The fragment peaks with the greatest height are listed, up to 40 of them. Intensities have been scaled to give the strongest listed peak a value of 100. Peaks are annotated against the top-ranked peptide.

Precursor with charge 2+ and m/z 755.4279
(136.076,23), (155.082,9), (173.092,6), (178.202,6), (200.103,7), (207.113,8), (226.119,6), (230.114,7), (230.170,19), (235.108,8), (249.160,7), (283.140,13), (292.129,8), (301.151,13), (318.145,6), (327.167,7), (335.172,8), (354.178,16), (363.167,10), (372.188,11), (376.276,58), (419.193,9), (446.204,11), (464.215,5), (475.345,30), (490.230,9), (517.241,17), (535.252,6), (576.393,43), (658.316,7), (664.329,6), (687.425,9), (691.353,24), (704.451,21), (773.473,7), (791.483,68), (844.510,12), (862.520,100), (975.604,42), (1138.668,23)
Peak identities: 136.076 imm Y | 155.082 b2-H2O | 173.092 b2 | 200.103 internal AGA | 207.113 internal AY-CO | 226.119 b3-H2O | 230.114 internal QT | 230.170 tag ion | 235.108 internal AY | 283.140 b4-H2O | 292.129 internal GAY | 301.151 b4 | 354.178 b5-H2O | 363.167 internal AGAY | 372.188 b5 | 376.276 y1 | 475.345 y2 | 517.241 b6-H2O | 535.252 b6 | 576.393 y3 | 687.425 y4-NH3 | 704.451 y4 | 773.473 y5-H2O | 791.483 y5 | 844.510 y6-H2O | 862.520 y6 | 975.604 y7 | 1138.668 y8
Interpretation: ATAGAYIASQTVK[TMT6plex]
How sure: firm
Chemical formula: C64[13C]4H113N16[15N]O21 | Precursor mass error: +0.7 ppm | Share of listed intensity explained: 85% | Bonds covered: 10 of 12 | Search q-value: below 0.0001 | Protein match: Proteasome subunit beta type-5 (Psmb5, O55234) | Residues: 79-91 | Order not fixed by the main ion series: A1-T2, A3-G4

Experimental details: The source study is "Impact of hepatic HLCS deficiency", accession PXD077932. Sample origin: Mus musculus. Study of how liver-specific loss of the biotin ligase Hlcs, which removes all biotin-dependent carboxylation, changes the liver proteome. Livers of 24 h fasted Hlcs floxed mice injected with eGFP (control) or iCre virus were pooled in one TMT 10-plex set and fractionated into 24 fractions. Sample details: run type: fraction series; material: liver; genotype: Hlcs floxed; time: 24 h fasted; tmt mix: eGFP-injected control and iCre-injected Hlcs liver knockout; fraction: 16. Proteins were proteolysed with trypsin. Tandem mass spectra were obtained on Orbitrap Fusion Lumos by means of HCD fragmentation.